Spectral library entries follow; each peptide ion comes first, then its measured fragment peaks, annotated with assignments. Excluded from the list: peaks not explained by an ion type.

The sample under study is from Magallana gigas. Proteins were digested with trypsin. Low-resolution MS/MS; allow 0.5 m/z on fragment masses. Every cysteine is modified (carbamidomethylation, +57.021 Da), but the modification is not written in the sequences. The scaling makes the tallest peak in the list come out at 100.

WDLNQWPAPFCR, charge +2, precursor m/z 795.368
335.27	3	y2+
529.24	2	b4+
579.33	35	y4+
580.33	7	y4+ isotope
629.38	2	a5+
640.34	8	b5-NH3+
641.38	2	b5-NH3+ isotope
650.37	5	y5+
657.35	14	b5+
658.44	3	b5+ isotope
747.44	100	y6+
748.41	26	y6+ isotope
786.72	14	precursor-H2O++
825.44	4	b6-H2O+
826.40	15	b6-NH3+
827.35	4	b6-NH3+ isotope
843.47	22	b6+
844.43	7	b6+ isotope
933.47	28	y7+
934.46	12	y7+ isotope
993.50	3	b8-H2O+
994.46	9	b8-NH3+
995.44	3	b8-NH3+ isotope
1061.54	6	y8+
1062.42	2	y8+ isotope
1175.66	4	y9+
1176.66	3	y9+ isotope
Conf.: 99%

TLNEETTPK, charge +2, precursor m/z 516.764
187.12	20	a2+
215.12	17	b2+
244.18	7	y2+
345.31	6	y3+
409.83	8	y7++
446.20	5	y4+
458.28	3	b4+
507.90	100	precursor-H2O++
557.26	2	y5-H2O+
569.26	2	b5-H2O+
570.30	4	b5-NH3+
575.29	5	y5+
587.33	3	b5+
670.35	3	b6-H2O+
688.30	3	b6+
704.32	9	y6+
705.36	2	y6+ isotope
771.35	3	b7-H2O+
789.31	6	b7+
790.34	2	b7+ isotope
801.36	3	y7-NH3+
818.35	91	y7+
819.32	22	y7+ isotope
Conf.: 99%

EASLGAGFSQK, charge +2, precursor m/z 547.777
173.13	4	a2+
183.13	3	b2-H2O+
201.18	7	b2+
270.05	3	b3-H2O+
344.30	3	y3-H2O+
362.35	24	y3+
363.32	6	y3+ isotope
373.27	6	a4+
383.35	22	b4-H2O+
401.23	6	b4+
404.44	24	y8++
438.77	8	y9-H2O++
440.18	30	b5-H2O+
441.04	10	b5-H2O+ isotope
447.69	36	y9++
458.21	6	b5+
509.25	16	y4+
511.22	58	b6-H2O+
512.26	9	b6-H2O+ isotope
529.53	30	b6+
538.82	100	precursor-H2O++
566.24	92	y5+
567.31	25	y5+ isotope
637.41	28	y6+
638.36	7	y6+ isotope
694.35	97	y7+
695.37	43	y7+ isotope
715.30	14	b8-H2O+
716.33	3	b8-H2O+ isotope
733.28	6	b8+
807.49	11	y8+
894.46	22	y9+
895.45	12	y9+ isotope
Conf.: 99%

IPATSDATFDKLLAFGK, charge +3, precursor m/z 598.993
383.27	10	b4+
535.42	2	y5+
555.43	11	y16-H2O+++
561.48	100	y16+++ or y10-H2O++
707.26	10	y13++
722.97	4	b14++
793.20	33	y15++
841.65	24	y16++
Conf.: 99%